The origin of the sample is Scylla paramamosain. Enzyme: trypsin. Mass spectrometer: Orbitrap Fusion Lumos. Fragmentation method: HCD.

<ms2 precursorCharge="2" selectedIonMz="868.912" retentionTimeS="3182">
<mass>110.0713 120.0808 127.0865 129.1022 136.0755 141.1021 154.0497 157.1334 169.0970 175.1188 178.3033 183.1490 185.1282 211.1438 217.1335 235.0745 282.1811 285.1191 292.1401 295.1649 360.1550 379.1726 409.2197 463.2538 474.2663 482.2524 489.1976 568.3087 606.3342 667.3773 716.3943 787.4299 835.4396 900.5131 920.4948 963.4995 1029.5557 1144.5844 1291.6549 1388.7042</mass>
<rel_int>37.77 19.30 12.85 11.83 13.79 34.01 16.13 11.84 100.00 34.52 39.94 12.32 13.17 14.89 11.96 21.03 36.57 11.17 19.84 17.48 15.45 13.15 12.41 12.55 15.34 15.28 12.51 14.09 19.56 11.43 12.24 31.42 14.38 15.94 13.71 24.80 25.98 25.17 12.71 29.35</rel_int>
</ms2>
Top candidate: SM(+15.99)NPFDEIAIEEAVR - 99%
Chemical formula: C74H117N19O27S; Calculated monoisotopic mass: 1735.8087 Da; Share of listed intensity explained: 34%; Neutral mass: 1735.809 Da; Termini: one end was not made by the enzyme; Stretches of unproven order: S1-M2, I10-E11, E12-V14
Assignments:
* 120.0808 = immonium F
* 175.1188 = y1
* 235.0745 = b2
* 285.1191 = b3-CH4SO
* 360.1550 = int. PFD
* 474.2663 = y4
* 489.1976 = int. PFDE
* 716.3943 = y6
* 787.4299 = y7
* 900.5131 = y8
* 1029.5557 = y9
* 1144.5844 = y10
* 1291.6549 = y11
* 1388.7042 = y12